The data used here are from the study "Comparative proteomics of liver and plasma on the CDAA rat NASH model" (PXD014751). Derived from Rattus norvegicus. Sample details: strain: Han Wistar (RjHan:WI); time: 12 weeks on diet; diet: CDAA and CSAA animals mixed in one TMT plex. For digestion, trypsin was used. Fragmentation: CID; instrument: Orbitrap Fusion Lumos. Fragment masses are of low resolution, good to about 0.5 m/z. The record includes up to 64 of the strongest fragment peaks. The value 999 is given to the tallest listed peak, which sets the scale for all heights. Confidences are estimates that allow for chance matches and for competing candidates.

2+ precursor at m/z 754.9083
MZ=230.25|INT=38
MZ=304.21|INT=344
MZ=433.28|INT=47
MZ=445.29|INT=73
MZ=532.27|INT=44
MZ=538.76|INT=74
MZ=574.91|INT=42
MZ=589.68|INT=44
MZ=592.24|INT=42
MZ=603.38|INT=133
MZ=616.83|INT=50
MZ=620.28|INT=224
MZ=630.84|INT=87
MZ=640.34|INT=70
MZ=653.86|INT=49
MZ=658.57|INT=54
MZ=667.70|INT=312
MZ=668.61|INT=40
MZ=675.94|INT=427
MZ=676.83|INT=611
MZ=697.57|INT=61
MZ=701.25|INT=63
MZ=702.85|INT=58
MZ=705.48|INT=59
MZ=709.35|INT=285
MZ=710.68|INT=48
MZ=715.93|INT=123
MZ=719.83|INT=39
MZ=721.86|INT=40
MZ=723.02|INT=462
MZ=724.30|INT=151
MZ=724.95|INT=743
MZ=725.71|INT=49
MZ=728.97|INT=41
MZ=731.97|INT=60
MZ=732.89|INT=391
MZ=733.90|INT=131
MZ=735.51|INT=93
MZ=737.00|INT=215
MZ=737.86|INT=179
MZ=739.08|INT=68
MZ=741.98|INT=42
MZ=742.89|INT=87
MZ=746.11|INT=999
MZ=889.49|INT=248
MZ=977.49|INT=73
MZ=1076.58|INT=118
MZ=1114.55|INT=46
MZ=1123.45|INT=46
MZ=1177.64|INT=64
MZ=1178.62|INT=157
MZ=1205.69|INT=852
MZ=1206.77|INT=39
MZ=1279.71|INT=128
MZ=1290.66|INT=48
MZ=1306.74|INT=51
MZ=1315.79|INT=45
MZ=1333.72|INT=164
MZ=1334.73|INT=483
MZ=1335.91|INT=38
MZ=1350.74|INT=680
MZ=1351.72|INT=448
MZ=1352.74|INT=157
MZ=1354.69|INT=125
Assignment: [TMT6plex]-TC[Carbamidomethyl]EK[TMT6plex]VEER
How sure: 0.99
Alternatives: none in contention
Chemical formula: C57[13C]8H111N15[15N]2O21S | Calculated mass: 1507.8070 Da | Precursor mass error: -3.3 ppm | Bonds covered: 6 of 7 | Neutral mass: 1507.802 Da | Order taken from the database: C2-E3
Marked peaks:
| m/z | ion |
|---|---|
| 304.21 | y(2)+ |
| 433.28 | y(3)+ |
| 445.29 | y(5)++ |
| 532.27 | y(4)+ |
| 592.24 | a(3)+ |
| 603.38 | b(6)++ or b(3)-NH3+ |
| 620.28 | b(3)+ |
| 746.11 | precursor-H2O++ |
| 889.49 | y(5)+ |
| 977.49 | b(4)+ |
| 1076.58 | b(5)+ |
| 1177.64 | a(6)+ |
| 1178.62 | y(7)+ |
| 1205.69 | b(6)+ |
| 1206.77 | b(6)+ M+1 |
| 1306.74 | a(7)+ |
| 1334.73 | b(7)+ |
| 1335.91 | b(7)+ M+1 |